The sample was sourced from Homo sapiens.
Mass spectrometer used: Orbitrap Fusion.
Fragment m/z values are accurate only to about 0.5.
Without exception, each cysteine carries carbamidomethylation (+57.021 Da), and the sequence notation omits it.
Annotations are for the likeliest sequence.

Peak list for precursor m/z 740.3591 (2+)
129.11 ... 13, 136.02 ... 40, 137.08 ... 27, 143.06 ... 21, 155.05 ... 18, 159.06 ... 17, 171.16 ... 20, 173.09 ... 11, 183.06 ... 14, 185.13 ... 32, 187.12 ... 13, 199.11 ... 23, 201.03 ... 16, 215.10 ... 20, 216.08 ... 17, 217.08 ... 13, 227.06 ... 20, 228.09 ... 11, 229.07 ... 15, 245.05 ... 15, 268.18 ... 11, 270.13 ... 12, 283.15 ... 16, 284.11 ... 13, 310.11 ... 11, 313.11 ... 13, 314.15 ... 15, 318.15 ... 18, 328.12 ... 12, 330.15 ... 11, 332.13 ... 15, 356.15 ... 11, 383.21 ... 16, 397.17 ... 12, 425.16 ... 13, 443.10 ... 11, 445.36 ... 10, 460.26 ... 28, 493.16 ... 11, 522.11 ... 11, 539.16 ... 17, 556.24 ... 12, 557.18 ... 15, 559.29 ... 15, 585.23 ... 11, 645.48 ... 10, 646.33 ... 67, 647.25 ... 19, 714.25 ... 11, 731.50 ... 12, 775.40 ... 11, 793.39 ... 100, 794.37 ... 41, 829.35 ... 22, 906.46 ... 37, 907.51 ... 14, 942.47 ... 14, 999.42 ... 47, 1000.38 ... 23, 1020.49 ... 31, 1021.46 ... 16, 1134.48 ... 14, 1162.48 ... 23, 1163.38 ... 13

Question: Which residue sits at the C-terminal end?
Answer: That is arginine (R).

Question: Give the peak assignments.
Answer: y(6) 793.39, y(5) 646.33, y(6) iso1 794.37, y(7) 906.46, y(1) 185.13, y(8) 1020.49, y(3) 460.26, b(2)-H2O 227.06, y(5) iso1 647.25, a(3) 318.15, y(8) iso1 1021.46, b(5)-NH3 557.18, y(2)-H2O 314.15, b(2) 245.05, y(2) 332.13, y(4) 559.29, y(9) 1134.48, y(7) iso1 907.51, y(6)++ 397.17, b(5)-H2O 556.24, precursor-H2O++ 731.50, b(3)-H2O 328.12, y(6)-H2O 775.40, b(4)-NH3 443.10

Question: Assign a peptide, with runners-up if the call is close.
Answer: EDTNNLFSVQFR[+10.0083] (near certain, 99%)

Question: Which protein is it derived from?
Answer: Presequence protease, mitochondrial (PITRM1, Q5JRX3), residues 82 to 93.